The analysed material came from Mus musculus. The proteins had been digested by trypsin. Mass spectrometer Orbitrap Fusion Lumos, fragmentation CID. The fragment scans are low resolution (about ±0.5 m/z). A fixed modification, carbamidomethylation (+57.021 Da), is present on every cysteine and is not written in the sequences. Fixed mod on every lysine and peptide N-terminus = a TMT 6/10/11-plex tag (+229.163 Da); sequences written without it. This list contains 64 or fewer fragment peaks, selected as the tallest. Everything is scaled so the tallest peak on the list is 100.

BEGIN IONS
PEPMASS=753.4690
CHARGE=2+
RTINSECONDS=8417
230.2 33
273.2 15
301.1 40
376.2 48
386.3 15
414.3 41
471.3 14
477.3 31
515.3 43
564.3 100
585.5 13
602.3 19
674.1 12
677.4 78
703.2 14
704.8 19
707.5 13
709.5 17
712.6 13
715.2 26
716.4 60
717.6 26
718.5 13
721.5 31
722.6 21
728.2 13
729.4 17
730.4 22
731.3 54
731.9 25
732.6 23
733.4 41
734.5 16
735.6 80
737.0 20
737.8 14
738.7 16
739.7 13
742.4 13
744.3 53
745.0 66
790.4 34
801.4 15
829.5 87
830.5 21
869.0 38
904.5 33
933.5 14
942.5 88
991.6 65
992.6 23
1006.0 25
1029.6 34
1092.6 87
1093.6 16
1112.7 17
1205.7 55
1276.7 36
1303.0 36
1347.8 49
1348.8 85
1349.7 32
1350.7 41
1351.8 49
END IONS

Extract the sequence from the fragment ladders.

For the precursor at m/z 753.4690 in charge state 2+, the neutral mass is 1504.923 Da.

y series, C-terminal residue first, counted from water plus a proton (19.018):
y1 376.2: +357.2 = K(+229.16)
y2 477.3: +101.1 = T
y3 564.3: +87.0 = S
y4 677.4: +113.1 = L/I
y5 790.4: +113.0 = L/I
y6 904.5: +114.1 = N
y7 991.6: +87.1 = S
y8 1092.6: +101.0 = T
y9 1205.7: +113.1 = L/I
Step from the last y ion to MH+: 300.2 = A with the terminal +229.16

b-ion ladder, read starting at the N-terminus, from a single proton (1.007):
b1 301.1: +300.1 = A with the terminal +229.16
b2 414.3: +113.2 = L/I
b3 515.3: +101.0 = T
b4 602.3: +87.0 = S
b5 716.4: +114.1 = N
b6 829.5: +113.1 = L/I
b7 942.5: +113.0 = L/I
b8 1029.6: +87.1 = S
MH+ - H2O - last b ion: 458.3 = a gap, perhaps K(+229.16) + T

The matched peptide reads ALTSNLLSTK and has a calculated mass of 1504.923 Da. Telling L from I takes more than these masses.

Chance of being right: 99%
Ion assignments:
273.2  a1
301.1  b1
376.2  y1
386.3  a2
414.3  b2
477.3  y2
515.3  b3
564.3  y3
602.3  b4
677.4  y4
716.4  b5
717.6  b5 isotope
744.3  precursor-H2O++
790.4  y5
801.4  a6
829.5  b6
830.5  b6 isotope
904.5  y6
942.5  b7
991.6  y7
992.6  y7 isotope
1029.6  b8
1092.6  y8
1093.6  y8 isotope
1112.7  b9-H2O
1205.7  y9